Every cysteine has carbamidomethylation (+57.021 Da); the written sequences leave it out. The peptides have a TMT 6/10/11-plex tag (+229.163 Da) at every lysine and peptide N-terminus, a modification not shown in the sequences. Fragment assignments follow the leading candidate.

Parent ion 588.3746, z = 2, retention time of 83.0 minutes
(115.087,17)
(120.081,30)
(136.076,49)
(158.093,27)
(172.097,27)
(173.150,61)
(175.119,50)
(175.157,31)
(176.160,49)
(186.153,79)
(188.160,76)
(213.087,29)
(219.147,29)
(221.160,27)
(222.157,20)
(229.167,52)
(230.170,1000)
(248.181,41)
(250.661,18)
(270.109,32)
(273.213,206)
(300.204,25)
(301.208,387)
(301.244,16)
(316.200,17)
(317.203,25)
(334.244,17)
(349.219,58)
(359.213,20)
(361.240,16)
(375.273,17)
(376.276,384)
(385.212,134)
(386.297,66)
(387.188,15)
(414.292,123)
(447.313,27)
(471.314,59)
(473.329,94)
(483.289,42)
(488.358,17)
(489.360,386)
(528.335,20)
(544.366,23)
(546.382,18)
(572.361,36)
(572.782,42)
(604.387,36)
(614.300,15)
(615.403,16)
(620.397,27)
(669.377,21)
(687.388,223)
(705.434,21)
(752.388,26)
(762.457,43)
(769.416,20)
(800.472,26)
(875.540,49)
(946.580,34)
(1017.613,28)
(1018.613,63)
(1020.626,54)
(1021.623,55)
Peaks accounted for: 376.276: y1 +K | 489.360: y2 +I | 604.387: y3 +D | 705.434: y4 +T | 762.457: y5 +G | 875.540: y6 +L | 301.208: b1 +A | 414.292: b2 +L | 471.314: b3 +G | 572.361: b4 +T | 687.388: b5 +D | 800.472: b6 +I | 669.377: b5-H2O | 273.213: a1 | 386.297: a2 | 544.366: a4 | 387.188: int(LGTD) | 230.170: cleaved tag
Plausible peptides:
  ALGTDIK 0.99
Modifications: only the fixed ones
Theoretical neutral mass: 1174.7327 Da
Precursor mass error: +1.6 ppm
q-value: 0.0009
Neutral mass: 1174.735 Da
Residues whose order the peaks leave open: none

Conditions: The sample material stems from Emiliania huxleyi. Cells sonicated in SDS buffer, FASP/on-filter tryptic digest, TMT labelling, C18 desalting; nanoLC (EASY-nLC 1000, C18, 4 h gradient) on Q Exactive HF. Peptides were produced with trypsin as the protease. Measured on Q Exactive HF (HCD).